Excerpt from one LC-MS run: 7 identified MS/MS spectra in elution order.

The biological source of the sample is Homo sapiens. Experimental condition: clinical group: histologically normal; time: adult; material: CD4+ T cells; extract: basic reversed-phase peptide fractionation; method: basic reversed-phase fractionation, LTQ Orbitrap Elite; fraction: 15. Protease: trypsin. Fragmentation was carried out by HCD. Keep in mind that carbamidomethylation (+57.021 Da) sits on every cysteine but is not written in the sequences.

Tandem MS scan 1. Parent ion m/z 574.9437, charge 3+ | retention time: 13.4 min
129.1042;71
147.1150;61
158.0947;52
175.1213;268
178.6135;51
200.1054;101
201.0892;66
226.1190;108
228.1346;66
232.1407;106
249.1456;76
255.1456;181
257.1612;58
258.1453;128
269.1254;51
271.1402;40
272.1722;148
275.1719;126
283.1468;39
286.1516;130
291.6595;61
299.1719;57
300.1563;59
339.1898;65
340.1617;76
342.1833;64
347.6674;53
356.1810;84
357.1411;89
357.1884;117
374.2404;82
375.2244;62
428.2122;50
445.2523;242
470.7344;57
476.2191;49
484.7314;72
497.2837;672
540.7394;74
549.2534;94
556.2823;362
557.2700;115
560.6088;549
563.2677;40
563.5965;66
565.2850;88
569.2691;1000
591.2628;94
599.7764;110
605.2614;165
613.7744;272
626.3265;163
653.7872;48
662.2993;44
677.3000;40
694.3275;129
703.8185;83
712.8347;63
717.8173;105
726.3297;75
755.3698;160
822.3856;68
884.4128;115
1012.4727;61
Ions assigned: [(175.1213, "y1 +R"), (272.1722, "y2 +P"), (497.2837, "y4 +PQ"), (249.1456, "y4++"), (626.3265, "y5 +E"), (755.3698, "y6 +E"), (884.4128, "y7 +E"), (1012.4727, "y8 +Q"), (178.6135, "b2++ +(+43.01)-RR"), (291.6595, "b4++ +PE"), (356.1810, "b5++ +E"), (484.7314, "b7++ +QE"), (549.2534, "b8++ +E"), (613.7744, "b9++ +E"), (662.2993, "b10++ +P"), (726.3297, "b11++ +Q"), (158.0947, "y1-NH3"), (255.1456, "y2-NH3"), (339.1898, "b2-NH3"), (565.2850, "b4-NH3"), (283.1468, "b4-NH3++"), (694.3275, "b5-NH3"), (347.6674, "b5-NH3++"), (822.3856, "b6-NH3"), (476.2191, "b7-NH3++"), (540.7394, "b8-NH3++"), (605.2614, "b9-NH3++"), (653.7872, "b10-NH3++"), (717.8173, "b11-NH3++"), (569.2691, "parent-NH3+++"), (226.1190, "int. PQ")]
Best match: (+43.01)-RRPEEQEEEPQPR [99%]

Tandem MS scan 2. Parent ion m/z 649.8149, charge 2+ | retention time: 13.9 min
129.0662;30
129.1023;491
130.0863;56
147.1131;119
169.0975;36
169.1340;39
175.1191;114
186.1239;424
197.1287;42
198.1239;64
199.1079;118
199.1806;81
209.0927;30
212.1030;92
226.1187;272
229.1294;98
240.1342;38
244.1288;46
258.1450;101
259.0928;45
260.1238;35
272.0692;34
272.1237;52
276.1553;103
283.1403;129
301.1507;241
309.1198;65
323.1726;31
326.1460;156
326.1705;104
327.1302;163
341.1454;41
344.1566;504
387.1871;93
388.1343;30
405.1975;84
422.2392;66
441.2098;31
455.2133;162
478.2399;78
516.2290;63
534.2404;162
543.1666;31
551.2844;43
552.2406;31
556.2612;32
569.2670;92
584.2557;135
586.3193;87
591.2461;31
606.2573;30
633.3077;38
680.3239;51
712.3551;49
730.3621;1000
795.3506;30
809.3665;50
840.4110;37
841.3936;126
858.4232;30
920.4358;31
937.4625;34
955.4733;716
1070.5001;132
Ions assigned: [(147.1131, "y1 +K"), (276.1553, "y2 +E"), (405.1975, "y3 +E"), (534.2404, "y4 +E"), (633.3077, "y5 +V"), (730.3621, "y6 +P"), (858.4232, "y7 +Q"), (955.4733, "y8 +P"), (478.2399, "y8++"), (1070.5001, "y9 +D"), (229.1294, "b2 +(+43.01)-GK"), (344.1566, "b3 +D"), (441.2098, "b4 +P"), (569.2670, "b5 +Q"), (129.1023, "y1-H2O"), (130.0863, "y1-NH3"), (258.1450, "y2-H2O"), (387.1871, "y3-H2O"), (516.2290, "y4-H2O"), (712.3551, "y6-H2O"), (840.4110, "y7-H2O"), (841.3936, "y7-NH3"), (937.4625, "y8-H2O"), (212.1030, "b2-NH3"), (326.1460, "b3-H2O"), (327.1302, "b3-NH3"), (552.2406, "b5-NH3"), (169.1340, "int. PV-CO"), (197.1287, "int. PV"), (198.1239, "int. PQ-CO"), (226.1187, "int. PQ"), (244.1288, "int. KD"), (259.0928, "int. EE"), (323.1726, "int. PQP"), (326.1705, "int. PVE"), (341.1454, "int. DPQ"), (388.1343, "int. EEE"), (422.2392, "int. PQPV"), (455.2133, "int. PVEE"), (551.2844, "int. PQPVE"), (584.2557, "int. PVEEE"), (680.3239, "int. PQPVEE")]
Best match: (+43.01)-GKDPQPVEEEK [99%]

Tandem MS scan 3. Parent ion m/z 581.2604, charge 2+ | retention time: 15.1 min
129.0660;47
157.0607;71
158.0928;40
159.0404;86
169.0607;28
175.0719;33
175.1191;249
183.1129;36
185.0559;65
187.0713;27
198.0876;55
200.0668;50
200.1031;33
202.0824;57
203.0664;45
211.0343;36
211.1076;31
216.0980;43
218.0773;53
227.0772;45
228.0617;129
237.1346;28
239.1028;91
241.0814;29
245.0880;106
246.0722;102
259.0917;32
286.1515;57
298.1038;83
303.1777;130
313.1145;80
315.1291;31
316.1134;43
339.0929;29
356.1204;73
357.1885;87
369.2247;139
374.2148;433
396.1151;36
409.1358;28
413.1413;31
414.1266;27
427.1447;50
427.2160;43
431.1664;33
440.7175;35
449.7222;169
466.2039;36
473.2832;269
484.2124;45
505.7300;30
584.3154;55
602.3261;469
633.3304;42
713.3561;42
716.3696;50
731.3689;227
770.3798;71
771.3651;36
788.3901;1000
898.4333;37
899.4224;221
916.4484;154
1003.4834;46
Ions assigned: [(175.1191, "y1 +R"), (303.1777, "y2 +Q"), (374.2148, "y3 +A"), (473.2832, "y4 +V"), (602.3261, "y5 +E"), (731.3689, "y6 +E"), (788.3901, "y7 +G"), (916.4484, "y8 +Q"), (1003.4834, "y9 +S"), (159.0404, "b1 +(+43.01)-N(+0.98)"), (246.0722, "b2 +S"), (158.0928, "y1-NH3"), (286.1515, "y2-NH3"), (357.1885, "y3-NH3"), (584.3154, "y5-H2O"), (713.3561, "y6-H2O"), (770.3798, "y7-H2O"), (771.3651, "y7-NH3"), (898.4333, "y8-H2O"), (899.4224, "y8-NH3"), (449.7222, "y8-H2O++"), (228.0617, "b2-H2O"), (356.1204, "b3-H2O"), (413.1413, "b4-H2O"), (414.1266, "b4-NH3"), (218.0773, "a2"), (169.0607, "int. GE-H2O"), (187.0713, "int. GE"), (198.0876, "int. SQ-H2O"), (200.1031, "int. AQ"), (216.0980, "int. SQ"), (241.0814, "int. EE-H2O"), (259.0917, "int. EE"), (298.1038, "int. GEE-H2O"), (315.1291, "int. QGE"), (316.1134, "int. GEE")]
Best match: (+43.01)-N(+0.98)SQGEEVAQR [99%]

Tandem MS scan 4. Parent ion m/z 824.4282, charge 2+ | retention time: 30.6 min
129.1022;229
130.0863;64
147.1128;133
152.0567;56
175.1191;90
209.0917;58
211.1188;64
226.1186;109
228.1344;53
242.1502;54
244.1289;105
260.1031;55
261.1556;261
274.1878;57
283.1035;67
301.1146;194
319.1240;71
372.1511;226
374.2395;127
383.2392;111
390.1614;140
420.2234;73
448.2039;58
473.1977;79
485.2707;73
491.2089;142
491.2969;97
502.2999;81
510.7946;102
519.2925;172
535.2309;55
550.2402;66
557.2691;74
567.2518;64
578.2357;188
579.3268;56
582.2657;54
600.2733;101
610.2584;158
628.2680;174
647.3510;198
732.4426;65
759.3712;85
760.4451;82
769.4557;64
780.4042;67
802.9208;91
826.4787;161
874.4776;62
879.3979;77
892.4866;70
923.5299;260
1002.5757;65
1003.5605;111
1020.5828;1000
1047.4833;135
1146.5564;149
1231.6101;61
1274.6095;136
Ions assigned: [(147.1128, "y1 +K"), (261.1556, "y2 +N"), (374.2395, "y3 +L"), (502.2999, "y4 +Q"), (769.4557, "y7 +PAV"), (826.4787, "y8 +G"), (923.5299, "y9 +P"), (1020.5828, "y10 +P"), (510.7946, "y10++"), (579.3268, "y11++ +H"), (319.1240, "b3 +(+43.01)-SST"), (390.1614, "b4 +A"), (491.2089, "b5 +T"), (628.2680, "b6 +H"), (879.3979, "b9 +PPG"), (1047.4833, "b11 +PA"), (1146.5564, "b12 +V"), (1274.6095, "b13 +Q"), (129.1022, "y1-H2O"), (130.0863, "y1-NH3"), (244.1289, "y2-NH3"), (485.2707, "y4-NH3"), (1003.5605, "y10-NH3"), (301.1146, "b3-H2O"), (372.1511, "b4-H2O"), (473.1977, "b5-H2O"), (610.2584, "b6-H2O"), (600.2733, "a6"), (226.1186, "int. GPA"), (228.1344, "int. VQ"), (242.1502, "int. QL"), (420.2234, "int. PPGPA"), (519.2925, "int. PPGPAV")]
Best match: (+43.01)-SSTATHPPGPAVQLNK [99%]

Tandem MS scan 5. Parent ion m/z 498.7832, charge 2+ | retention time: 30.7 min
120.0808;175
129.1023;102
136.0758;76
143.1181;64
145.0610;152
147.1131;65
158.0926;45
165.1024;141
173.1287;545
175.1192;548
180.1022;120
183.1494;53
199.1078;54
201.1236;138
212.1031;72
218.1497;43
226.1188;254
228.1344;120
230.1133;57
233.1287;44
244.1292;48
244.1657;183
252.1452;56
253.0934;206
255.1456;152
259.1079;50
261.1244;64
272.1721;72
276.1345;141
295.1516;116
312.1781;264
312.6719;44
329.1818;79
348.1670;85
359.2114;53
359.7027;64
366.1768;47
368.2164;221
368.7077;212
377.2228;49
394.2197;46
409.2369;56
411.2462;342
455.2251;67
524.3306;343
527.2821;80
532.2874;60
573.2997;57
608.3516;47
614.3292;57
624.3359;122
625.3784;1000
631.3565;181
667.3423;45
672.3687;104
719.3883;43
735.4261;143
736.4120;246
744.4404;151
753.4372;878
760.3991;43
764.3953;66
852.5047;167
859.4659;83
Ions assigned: [(175.1192, "y1 +R"), (312.1781, "y2 +H"), (411.2462, "y3 +V"), (524.3306, "y4 +I"), (625.3784, "y5 +T"), (753.4372, "y6 +Q"), (377.2228, "y6++"), (852.5047, "y7 +V"), (145.0610, "b1 +(+43.01)-T"), (244.1292, "b2 +V"), (158.0926, "y1-NH3"), (295.1516, "y2-NH3"), (394.2197, "y3-NH3"), (608.3516, "y5-NH3"), (735.4261, "y6-H2O"), (736.4120, "y6-NH3"), (368.2164, "y6-H2O++"), (368.7077, "y6-NH3++"), (226.1188, "b2-H2O"), (455.2251, "b4-H2O"), (212.1031, "int. QT-H2O"), (228.1344, "int. VQ"), (230.1133, "int. QT"), (329.1818, "int. VQT")]
Best match: (+43.01)-TVQTIVHR [99%]

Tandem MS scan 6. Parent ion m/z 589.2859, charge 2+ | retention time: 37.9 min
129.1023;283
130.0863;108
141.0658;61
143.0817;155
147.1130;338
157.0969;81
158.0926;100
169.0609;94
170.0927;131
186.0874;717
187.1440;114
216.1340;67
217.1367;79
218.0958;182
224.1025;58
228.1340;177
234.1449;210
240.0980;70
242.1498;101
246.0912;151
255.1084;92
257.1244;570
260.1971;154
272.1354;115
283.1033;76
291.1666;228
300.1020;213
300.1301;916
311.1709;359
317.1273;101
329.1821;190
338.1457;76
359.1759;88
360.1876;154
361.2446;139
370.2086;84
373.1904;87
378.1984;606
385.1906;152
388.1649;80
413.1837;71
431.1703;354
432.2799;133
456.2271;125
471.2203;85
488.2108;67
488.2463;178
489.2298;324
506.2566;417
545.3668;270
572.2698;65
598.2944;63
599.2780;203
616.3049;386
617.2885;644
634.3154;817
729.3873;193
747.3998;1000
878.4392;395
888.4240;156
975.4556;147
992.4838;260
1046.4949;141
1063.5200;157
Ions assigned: [(147.1130, "y1 +K"), (234.1449, "y2 +S"), (291.1666, "y3 +G"), (378.1984, "y4 +S"), (506.2566, "y5 +Q"), (634.3154, "y6 +Q"), (747.3998, "y7 +L"), (878.4392, "y8 +M"), (992.4838, "y9 +N"), (1063.5200, "y10 +A"), (186.0874, "b2 +(+43.01)-AA"), (300.1301, "b3 +N"), (431.1703, "b4 +M"), (129.1023, "y1-H2O"), (130.0863, "y1-NH3"), (216.1340, "y2-H2O"), (360.1876, "y4-H2O"), (488.2463, "y5-H2O"), (489.2298, "y5-NH3"), (616.3049, "y6-H2O"), (617.2885, "y6-NH3"), (729.3873, "y7-H2O"), (975.4556, "y9-NH3"), (1046.4949, "y10-NH3"), (283.1033, "b3-NH3"), (158.0926, "a2"), (272.1354, "a3"), (218.0958, "int. NM-CO"), (242.1498, "int. LQ"), (246.0912, "int. NM"), (257.1244, "int. QQ"), (317.1273, "int. ANM"), (359.1759, "int. NML"), (370.2086, "int. LQQ"), (373.1904, "int. MLQ")]
Best match: (+43.01)-AANMLQQSGSK [99%]

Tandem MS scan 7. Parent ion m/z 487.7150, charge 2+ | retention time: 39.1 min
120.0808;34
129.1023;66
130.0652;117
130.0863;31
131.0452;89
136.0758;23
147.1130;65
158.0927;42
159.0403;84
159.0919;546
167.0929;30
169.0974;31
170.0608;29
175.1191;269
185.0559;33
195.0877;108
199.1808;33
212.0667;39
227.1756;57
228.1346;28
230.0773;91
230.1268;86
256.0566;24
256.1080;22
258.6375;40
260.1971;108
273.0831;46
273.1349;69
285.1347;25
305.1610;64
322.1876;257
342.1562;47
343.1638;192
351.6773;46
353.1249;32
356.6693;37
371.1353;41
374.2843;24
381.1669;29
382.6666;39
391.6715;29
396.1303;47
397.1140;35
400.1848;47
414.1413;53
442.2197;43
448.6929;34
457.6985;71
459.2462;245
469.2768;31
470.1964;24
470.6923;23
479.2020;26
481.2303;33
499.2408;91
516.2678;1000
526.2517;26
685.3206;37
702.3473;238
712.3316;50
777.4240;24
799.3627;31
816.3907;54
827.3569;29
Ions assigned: [(175.1191, "y1 +R"), (322.1876, "y2 +F"), (459.2462, "y3 +H"), (516.2678, "y4 +G"), (258.6375, "y4++"), (702.3473, "y5 +W"), (351.6773, "y5++"), (816.3907, "y6 +N"), (159.0403, "b1 +(+43.01)-D"), (273.0831, "b2 +N"), (158.0927, "y1-NH3"), (305.1610, "y2-NH3"), (442.2197, "y3-NH3"), (499.2408, "y4-NH3"), (685.3206, "y5-NH3"), (343.1638, "y5-NH3++"), (799.3627, "y6-NH3"), (400.1848, "y6-NH3++"), (256.0566, "b2-NH3"), (131.0452, "a1"), (479.2020, "parent-NH3++"), (167.0929, "int. GH-CO"), (195.0877, "int. GH"), (285.1347, "int. HF"), (342.1562, "int. GHF"), (381.1669, "int. WGH"), (120.0808, "F immonium"), (159.0919, "W immonium")]
Best match: (+43.01)-DNWGHFR [99%]